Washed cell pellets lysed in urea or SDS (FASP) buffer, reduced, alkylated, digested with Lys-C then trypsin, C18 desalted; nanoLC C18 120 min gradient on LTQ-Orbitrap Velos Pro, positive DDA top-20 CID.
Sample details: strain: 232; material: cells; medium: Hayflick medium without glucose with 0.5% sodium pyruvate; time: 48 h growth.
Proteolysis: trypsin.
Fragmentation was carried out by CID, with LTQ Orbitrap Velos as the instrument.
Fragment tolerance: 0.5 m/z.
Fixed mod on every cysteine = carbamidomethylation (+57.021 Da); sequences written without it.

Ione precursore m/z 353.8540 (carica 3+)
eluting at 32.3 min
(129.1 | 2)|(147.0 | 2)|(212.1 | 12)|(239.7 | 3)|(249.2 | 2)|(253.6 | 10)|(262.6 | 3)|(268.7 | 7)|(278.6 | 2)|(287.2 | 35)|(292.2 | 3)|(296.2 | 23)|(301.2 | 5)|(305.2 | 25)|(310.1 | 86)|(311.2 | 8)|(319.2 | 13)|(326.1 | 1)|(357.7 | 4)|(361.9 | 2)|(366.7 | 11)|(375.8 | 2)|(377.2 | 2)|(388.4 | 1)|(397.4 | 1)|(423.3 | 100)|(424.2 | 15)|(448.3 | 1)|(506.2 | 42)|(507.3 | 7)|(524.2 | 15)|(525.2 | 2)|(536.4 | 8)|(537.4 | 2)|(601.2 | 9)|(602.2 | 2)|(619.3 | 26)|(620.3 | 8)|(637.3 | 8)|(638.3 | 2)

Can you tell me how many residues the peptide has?
Its length is 8 residues.

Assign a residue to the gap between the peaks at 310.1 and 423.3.
Gap of 113.2 observed, consistent with residue mass 113.1 for leucine or isoleucine (L/I).

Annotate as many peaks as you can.
147.0 [y1 +K] | 310.1 [y2 +Y] | 423.3 [y3 +I] | 212.1 [y3++] | 536.4 [y4 +L] | 268.7 [y4++] | 524.2 [b4] | 262.6 [b4++] | 637.3 [b5 +L] | 319.2 [b5++] | 375.8 [b6++ +I] | 292.2 [y2-H2O] | 506.2 [b4-H2O] | 253.6 [b4-H2O++] | 619.3 [b5-H2O] | 366.7 [b6-H2O++] | 424.2 [y3 13C] | 507.3 [b4-H2O 13C] | 525.2 [b4 13C] | 537.4 [y4 13C] | 638.3 [b5 13C]

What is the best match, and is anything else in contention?
EHQELIYK 99%

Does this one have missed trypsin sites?
Zero missed sites.